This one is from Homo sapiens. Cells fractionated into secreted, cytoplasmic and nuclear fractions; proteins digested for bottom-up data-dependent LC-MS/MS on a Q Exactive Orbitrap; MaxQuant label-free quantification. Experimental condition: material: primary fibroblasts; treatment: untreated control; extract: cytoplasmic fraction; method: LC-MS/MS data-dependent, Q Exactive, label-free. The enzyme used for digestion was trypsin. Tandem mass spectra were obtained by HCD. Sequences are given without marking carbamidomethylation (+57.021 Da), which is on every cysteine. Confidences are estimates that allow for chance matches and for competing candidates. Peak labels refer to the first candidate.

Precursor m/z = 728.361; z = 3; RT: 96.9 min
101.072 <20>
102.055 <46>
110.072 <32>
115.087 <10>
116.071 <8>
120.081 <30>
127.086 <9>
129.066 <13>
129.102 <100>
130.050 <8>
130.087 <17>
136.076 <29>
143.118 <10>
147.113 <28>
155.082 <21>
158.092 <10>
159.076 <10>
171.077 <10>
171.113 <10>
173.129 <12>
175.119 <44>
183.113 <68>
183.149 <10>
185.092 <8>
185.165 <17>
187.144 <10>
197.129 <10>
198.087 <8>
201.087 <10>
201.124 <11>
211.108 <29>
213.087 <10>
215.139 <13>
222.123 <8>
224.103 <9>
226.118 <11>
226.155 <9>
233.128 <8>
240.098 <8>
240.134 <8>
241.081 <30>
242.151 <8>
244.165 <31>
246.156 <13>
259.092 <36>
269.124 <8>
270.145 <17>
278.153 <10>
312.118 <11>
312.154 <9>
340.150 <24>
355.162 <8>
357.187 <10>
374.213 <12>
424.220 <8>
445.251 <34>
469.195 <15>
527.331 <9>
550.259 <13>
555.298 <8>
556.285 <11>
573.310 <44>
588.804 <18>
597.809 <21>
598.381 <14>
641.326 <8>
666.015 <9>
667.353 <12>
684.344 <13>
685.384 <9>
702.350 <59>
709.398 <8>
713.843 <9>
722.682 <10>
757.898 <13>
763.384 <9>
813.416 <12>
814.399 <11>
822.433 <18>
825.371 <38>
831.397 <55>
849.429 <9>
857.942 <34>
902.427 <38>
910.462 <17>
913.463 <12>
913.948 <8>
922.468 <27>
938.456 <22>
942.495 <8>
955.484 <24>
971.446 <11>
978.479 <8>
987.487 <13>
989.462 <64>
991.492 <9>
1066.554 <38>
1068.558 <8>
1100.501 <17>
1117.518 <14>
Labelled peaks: y1 at 175.12; y2 at 246.16; y3 at 374.21; y4 at 445.25; y5 at 573.31; y6 at 702.35; y7 at 831.40; y8 at 902.43; y9 at 989.46; y10 at 1117.52; y13^2 at 757.90; y14^2 at 822.43; y15^2 at 857.94; y16^2 at 922.47; b2 at 211.11; b3 at 340.15; b4 at 469.20; b7 at 825.37; b8 at 938.46; b9 at 1066.55; b10^2 at 597.81; b11^2 at 641.33; y1-NH3 at 158.09; y3-NH3 at 357.19; y5-NH3 at 556.29; y6-H2O at 684.34; y9-H2O at 971.45; y10-NH3 at 1100.50; y10-H2O^2 at 550.26; y14-H2O^2 at 813.42; y15-NH3^2 at 849.43; y16-H2O^2 at 913.46; y16-NH3^2 at 913.95; y17-NH3^2 at 978.48; b10-H2O^2 at 588.80; a2 at 183.11; a3 at 312.15; a8 at 910.46; precursor-NH3^3 at 722.68; internal-SA at 159.08; internal-EA at 201.09; internal-EE-H2O at 241.08; internal-EE at 259.09; internal-ERLK at 527.33; immonium Q at 101.07; immonium E at 102.06
Putative peptide: (pyro)-QVEEAERLKQSAEEQAQAR, 0.99
PTMs: cyclisation to pyroglutamate on the N-terminus; Monoisotopic mass: 2182.0614 Da; Intensity explained: 59%; Measured neutral mass: 2182.061 Da; Residues the ladder does not order: Q1-V2